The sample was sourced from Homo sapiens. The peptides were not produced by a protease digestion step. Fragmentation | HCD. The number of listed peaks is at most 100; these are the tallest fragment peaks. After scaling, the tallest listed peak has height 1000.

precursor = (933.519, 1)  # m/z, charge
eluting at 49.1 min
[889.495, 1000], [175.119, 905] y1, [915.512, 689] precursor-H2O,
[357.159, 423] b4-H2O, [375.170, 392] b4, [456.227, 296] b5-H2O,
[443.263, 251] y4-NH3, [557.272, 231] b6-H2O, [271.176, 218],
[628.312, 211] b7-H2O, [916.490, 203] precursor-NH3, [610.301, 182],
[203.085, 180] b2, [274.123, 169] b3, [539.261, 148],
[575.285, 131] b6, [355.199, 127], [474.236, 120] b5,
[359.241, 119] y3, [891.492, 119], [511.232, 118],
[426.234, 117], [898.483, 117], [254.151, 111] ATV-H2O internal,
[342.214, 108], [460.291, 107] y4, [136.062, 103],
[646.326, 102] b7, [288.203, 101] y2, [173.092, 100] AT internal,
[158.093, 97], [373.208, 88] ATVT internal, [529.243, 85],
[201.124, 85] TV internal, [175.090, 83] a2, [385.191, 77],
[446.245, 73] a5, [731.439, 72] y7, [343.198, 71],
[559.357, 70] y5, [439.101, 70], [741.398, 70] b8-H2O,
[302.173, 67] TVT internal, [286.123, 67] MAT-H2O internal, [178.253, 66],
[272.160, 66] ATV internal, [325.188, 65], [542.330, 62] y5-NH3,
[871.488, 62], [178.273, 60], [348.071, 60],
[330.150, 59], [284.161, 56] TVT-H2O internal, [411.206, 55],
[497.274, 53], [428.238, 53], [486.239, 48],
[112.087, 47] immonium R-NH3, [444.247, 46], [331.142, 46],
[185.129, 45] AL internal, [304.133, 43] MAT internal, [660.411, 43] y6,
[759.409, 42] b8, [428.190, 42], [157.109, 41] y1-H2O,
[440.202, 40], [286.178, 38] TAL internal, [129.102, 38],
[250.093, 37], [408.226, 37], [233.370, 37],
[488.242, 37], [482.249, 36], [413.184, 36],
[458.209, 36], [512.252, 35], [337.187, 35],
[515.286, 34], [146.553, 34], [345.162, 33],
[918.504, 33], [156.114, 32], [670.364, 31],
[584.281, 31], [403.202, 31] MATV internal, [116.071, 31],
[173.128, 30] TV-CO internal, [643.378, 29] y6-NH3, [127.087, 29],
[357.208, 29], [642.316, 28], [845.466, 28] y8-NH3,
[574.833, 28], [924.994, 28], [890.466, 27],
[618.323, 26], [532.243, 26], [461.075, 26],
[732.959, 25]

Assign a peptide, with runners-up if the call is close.
- AMATVTALR (prob. 99%)

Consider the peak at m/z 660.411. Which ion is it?
The identity of the m/z 660.411 peak is y6: the last 6 residues (TVTALR), charge 1+.